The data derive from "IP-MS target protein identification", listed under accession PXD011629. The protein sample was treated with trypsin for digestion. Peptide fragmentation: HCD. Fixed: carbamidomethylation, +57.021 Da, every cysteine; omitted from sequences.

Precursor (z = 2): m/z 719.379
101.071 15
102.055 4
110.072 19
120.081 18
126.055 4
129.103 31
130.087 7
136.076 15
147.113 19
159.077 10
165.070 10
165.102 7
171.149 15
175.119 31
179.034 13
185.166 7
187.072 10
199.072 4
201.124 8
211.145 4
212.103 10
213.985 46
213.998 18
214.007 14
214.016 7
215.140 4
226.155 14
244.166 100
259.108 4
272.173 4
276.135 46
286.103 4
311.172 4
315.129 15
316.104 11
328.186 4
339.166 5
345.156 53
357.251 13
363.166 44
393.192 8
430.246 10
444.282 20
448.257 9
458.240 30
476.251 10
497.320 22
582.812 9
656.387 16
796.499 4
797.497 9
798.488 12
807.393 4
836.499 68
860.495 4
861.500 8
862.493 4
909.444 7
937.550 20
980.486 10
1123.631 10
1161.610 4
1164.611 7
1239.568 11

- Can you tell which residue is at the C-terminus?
  Arginine, R.

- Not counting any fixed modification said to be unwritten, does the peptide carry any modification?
  No, none.

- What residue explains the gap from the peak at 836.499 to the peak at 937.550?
  The residue mass of threonine (T) is 101.048, which matches the gap of 101.051.

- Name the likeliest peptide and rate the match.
  - GEQWTPIEPKPR	99%

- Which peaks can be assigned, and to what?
  175.12 [y1], 272.17 [y2], 497.32 [y4], 836.50 [y7], 937.55 [y8], 1123.63 [y9], 187.07 [b2], 315.13 [b3], 159.08 [a2], 101.07 [imm Q], 102.06 [imm E]

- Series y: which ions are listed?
  y1, y2, y4, y7, y8 and y9.

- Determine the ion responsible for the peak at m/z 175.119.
  Peak at m/z 175.119, assigned y1: the last residue (R), charge 1+.

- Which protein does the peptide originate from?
  Cytochrome b-245 light chain (CYBA, P13498, Homo sapiens), residues 128 to 139.

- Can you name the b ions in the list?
  b2 and b3.